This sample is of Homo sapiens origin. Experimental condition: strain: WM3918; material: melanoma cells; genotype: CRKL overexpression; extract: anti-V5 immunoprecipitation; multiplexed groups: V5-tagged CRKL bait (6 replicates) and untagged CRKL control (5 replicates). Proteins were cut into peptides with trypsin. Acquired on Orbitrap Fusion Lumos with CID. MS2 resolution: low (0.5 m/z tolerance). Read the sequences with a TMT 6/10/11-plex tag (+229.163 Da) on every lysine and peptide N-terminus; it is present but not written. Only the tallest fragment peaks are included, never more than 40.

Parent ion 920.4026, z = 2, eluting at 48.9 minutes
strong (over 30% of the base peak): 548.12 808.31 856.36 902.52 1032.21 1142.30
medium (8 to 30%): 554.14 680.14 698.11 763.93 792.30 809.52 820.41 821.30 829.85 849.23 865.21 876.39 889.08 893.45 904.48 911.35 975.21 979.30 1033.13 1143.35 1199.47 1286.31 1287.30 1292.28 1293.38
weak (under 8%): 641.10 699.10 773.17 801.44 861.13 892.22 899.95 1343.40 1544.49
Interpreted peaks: 554.14 y_7+, 641.10 y_8+ +S, 698.11 y_9+ +G, 861.13 y_10+ +Y, 975.21 y_12+ +GG, 1032.21 y_13+ +G, 1292.28 y_15+ +PY, 548.12 b_4+, 808.31 b_6+ +PY, 865.21 b_7+ +G, 979.30 b_9+ +GG, 1142.30 b_10+ +Y, 1199.47 b_11+ +G, 1286.31 b_12+ +S, 1343.40 b_13+ +G, 1544.49 b_16+ +GGS, 680.14 y_9-H2O+, 899.95 y_11-H2O+, 911.35 p-H2O++, 699.10 y_9+ isotope, 1033.13 y_13+ isotope, 1143.35 b_10+ isotope, 1287.30 b_12+ isotope, 1293.38 y_15+ isotope
Ranked matches:
  SSGSPYGGGYGSGGGSGGY (confidence 0.99)
Mods: only the fixed ones | Molecular formula: C75[13C]4H111N20[15N]O30 | Monoisotopic mass: 1838.7910 Da | Share of listed intensity explained: 54% | From protein: Heterogeneous nuclear ribonucleoprotein A3 (HNRNPA3, P51991) | Protein positions: 355-373 | Species: Homo sapiens | Peptide ends: one end was not made by the enzyme | Order taken from the database: S1-S4, P5-Y6, G14-S16, G17-Y19